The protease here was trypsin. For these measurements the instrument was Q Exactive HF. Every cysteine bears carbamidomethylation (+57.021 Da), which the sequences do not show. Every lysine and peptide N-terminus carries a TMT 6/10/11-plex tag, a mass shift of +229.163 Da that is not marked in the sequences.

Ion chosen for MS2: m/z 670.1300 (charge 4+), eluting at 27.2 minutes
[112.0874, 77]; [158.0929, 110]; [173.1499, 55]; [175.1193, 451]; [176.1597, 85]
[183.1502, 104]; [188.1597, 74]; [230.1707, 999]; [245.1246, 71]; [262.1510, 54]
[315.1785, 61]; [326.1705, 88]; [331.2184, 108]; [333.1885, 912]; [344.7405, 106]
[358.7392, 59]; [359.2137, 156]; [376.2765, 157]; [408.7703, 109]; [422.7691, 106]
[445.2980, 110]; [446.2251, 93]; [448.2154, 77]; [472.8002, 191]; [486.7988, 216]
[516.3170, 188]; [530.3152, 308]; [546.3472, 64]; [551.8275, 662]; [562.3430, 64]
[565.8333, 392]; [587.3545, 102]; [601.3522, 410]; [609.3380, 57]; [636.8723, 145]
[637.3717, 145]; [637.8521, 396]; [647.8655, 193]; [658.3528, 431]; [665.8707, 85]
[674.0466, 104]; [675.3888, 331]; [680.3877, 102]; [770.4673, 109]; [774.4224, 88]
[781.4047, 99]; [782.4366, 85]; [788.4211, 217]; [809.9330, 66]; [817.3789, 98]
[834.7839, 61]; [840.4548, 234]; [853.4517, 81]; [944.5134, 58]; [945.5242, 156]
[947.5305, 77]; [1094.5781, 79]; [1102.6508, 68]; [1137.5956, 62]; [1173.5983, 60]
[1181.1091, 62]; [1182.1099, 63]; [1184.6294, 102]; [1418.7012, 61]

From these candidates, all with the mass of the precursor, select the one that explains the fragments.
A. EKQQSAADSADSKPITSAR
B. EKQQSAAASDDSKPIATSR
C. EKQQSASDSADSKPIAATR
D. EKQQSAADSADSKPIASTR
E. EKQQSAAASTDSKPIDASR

E
The counts of b and y ions that match are 13 for A, 14 for B, 11 for C, 11 for D and 23 for E.

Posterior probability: 0.90
Peak assignments:
112.09  R-NH3 immonium
158.09  y1-NH3
175.12  y1
230.17  intact tag
245.12  y2-NH3
262.15  y2
315.18  y3-H2O
326.17  internal-PID
331.22  a1
333.19  y3
358.74  b2++
359.21  b1
422.77  b3++
445.30  internal-SK
448.22  y4
486.80  b4++
530.32  b5++
551.83  y8++
565.83  b6++
601.35  b7++
609.34  y9++
636.87  b8++
637.37  b8++ isotope
658.35  y6
665.87  parent-NH3++++
674.05  b13+++
680.39  b9++
774.42  y13++
782.44  b16+++
788.42  b11++
809.93  y14++
853.45  y15++
1102.65  y8